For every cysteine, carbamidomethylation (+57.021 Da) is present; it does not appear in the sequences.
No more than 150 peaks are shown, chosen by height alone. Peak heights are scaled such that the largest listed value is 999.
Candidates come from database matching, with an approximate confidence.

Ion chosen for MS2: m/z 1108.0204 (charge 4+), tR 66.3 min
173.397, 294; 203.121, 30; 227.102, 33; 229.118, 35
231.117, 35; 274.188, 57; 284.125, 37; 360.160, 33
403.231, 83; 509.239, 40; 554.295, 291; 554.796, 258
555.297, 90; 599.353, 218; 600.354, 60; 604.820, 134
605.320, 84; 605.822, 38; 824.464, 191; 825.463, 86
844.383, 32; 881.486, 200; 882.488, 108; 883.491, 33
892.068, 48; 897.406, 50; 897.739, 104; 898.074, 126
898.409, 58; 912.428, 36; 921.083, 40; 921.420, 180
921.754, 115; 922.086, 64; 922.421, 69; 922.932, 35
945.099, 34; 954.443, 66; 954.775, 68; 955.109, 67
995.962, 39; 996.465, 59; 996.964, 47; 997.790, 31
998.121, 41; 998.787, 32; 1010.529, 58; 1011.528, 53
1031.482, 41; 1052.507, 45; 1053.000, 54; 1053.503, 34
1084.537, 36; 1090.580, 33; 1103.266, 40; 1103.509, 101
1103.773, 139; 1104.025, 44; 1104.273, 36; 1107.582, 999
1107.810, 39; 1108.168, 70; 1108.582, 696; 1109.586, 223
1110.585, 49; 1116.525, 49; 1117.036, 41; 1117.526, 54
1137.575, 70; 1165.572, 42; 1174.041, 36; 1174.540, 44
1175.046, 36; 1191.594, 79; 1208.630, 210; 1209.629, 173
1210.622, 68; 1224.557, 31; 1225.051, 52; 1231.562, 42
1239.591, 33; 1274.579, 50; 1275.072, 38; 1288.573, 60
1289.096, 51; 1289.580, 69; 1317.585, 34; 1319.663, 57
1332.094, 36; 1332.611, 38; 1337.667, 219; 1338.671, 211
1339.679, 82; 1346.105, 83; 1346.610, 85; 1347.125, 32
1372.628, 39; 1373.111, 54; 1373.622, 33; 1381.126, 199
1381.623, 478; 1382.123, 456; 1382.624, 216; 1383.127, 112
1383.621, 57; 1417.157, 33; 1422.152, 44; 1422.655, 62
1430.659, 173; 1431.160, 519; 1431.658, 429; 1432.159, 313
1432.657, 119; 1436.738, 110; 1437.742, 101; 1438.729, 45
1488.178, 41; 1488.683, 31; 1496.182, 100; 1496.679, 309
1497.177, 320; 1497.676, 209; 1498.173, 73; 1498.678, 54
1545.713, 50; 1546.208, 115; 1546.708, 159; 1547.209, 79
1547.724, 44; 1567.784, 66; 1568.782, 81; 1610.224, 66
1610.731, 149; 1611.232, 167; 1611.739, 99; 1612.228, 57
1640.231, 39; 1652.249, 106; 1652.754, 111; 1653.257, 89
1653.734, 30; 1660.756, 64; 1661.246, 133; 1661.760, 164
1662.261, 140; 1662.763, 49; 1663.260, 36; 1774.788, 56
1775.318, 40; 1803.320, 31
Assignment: unidentified
Neutral mass: 4428.052 Da
Seems to contain ions of: VDVGWSEAPEAHHWELFLQDNDGGAVMVETPEGPQPVEVR/4 at m/z 1107.52, with y2 274.188, y3 403.231, y5 599.353, y7 824.464, b8 844.383, y8 881.486, y9 1010.529, y10 1107.582, y11 1208.630, y12 1337.667, y13 1436.738, y14 1567.784

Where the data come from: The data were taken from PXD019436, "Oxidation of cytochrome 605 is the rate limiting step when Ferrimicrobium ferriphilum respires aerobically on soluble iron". organism=Ferrimicrobium acidiphilum DSM 19497. Cleaved with trypsin. Which instrument and fragmentation? Orbitrap Fusion and HCD.